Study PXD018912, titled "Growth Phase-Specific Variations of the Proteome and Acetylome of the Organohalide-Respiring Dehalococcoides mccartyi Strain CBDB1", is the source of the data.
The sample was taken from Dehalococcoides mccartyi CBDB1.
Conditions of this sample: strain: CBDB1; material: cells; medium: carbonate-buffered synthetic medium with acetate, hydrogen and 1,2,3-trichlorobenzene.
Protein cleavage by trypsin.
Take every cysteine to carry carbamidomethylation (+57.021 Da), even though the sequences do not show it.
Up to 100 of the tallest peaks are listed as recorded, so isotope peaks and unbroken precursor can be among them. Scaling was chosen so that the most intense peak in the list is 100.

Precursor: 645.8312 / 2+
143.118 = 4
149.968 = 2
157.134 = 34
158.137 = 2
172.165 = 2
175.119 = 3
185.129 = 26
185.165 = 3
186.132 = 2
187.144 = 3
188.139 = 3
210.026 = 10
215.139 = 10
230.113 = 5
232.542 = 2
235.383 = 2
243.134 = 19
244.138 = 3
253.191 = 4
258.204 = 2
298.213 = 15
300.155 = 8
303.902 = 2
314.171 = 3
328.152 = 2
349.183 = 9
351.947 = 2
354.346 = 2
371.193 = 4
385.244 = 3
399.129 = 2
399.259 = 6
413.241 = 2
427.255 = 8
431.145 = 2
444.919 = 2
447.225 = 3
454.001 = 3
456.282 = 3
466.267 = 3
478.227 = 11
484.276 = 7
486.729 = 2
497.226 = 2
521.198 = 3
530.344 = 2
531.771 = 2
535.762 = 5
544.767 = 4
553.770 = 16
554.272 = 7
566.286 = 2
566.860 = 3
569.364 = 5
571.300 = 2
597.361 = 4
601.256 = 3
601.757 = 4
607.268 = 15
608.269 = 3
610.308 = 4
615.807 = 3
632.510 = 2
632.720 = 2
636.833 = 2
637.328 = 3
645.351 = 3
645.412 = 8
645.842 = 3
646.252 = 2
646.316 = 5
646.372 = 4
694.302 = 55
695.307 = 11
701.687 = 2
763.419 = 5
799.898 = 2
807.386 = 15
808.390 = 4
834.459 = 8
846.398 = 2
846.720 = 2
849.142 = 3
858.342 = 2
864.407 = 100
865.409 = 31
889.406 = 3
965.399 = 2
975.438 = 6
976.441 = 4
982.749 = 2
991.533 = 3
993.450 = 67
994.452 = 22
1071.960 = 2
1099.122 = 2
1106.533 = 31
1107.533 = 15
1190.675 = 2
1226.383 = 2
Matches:
1. ALLEGLSEESSR - 99%
PTMs: none | Elemental formula: C53H91N15O22 | Mass error: +1.2 ppm | Backbone bonds with an ion: 10 of 11 | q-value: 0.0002 | Organism: Dehalococcoides mccartyi | Precursor neutral mass: 1289.648 Da
Annotated peaks: 157.134 is a2, 158.137 is a2 iso1, 175.119 is y1, 185.129 is b2, 186.132 is b2 iso1, 215.139 is int. LE-CO, 243.134 is int. LE, 244.138 is int. LE iso1, 298.213 is b3, 300.155 is int. LEG, 349.183 is y3, 399.259 is a4, 413.241 is int. LLEG, 427.255 is b4, 456.282 is a5, 466.267 is b5-H2O, 478.227 is y4, 484.276 is b5, 497.226 is y9 2+, 544.767 is y10-H2O 2+, 553.770 is y10 2+, 554.272 is y10 2+ iso1, 569.364 is a6, 597.361 is b6, 607.268 is y5, 608.269 is y5 iso1, 610.308 is y11 2+, 694.302 is y6, 695.307 is y6 iso1, 807.386 is y7, 808.390 is y7 iso1, 846.398 is y8-H2O, 864.407 is y8, 865.409 is y8 iso1, 975.438 is y9-H2O, 976.441 is y9-H2O iso1, 993.450 is y9, 994.452 is y9 iso1, 1106.533 is y10, 1107.533 is y10 iso1